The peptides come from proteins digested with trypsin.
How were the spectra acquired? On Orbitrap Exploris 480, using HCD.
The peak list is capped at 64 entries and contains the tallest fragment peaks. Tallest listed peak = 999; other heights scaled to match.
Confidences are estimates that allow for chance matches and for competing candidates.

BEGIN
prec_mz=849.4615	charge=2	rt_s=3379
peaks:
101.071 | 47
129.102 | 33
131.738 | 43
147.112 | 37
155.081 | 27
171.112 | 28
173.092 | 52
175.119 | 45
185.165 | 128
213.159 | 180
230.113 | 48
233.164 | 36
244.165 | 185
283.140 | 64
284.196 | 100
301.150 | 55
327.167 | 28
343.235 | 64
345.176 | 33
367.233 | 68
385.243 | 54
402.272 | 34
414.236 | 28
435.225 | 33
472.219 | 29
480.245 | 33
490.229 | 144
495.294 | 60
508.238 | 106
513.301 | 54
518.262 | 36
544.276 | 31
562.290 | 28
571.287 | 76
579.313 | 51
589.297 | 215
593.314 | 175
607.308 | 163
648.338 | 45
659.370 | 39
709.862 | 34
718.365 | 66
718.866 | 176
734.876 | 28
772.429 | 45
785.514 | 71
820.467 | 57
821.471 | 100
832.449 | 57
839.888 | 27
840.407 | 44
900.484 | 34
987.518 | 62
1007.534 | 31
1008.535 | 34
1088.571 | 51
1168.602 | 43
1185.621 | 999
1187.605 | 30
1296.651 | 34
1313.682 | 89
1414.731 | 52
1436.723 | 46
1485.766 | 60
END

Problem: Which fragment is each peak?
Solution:
y1 +R	175.12
y6	772.43
y7 +Q	900.48
y8 +S	987.52
y9 +T	1088.57
y10 +P	1185.62
y10(2+)	593.31
y11 +Q	1313.68
y12 +T	1414.73
y13 +A	1485.77
b2 +LV	213.16
b3 +A	284.20
b4 +T	385.24
b5 +Q	513.30
b11	1168.60
y11-NH3	1296.65
y11-H2O(2+)	648.34
y13-NH3(2+)	734.88
b4-H2O	367.23
b5-H2O	495.29
a2	185.17
internal AT-H2O	155.08
internal VA	171.11
internal AT	173.09
internal TQ	230.11
internal ATQ-H2O	283.14
internal ATQ	301.15
internal TQP	327.17
imm. Q	101.07

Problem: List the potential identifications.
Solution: LVATQPTSQNQELLR - 99%

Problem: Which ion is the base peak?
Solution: The signal at m/z 1185.621 corresponds to y10, namely the last 10 residues (PTSQNQELLR), charge 1+.

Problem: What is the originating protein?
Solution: Tetratricopeptide repeat protein (BILFYP9_03337, A0A6N2WLN6, Bacteroides intestinalis), residues 438 to 452; it is shared, with other genes numbering 6.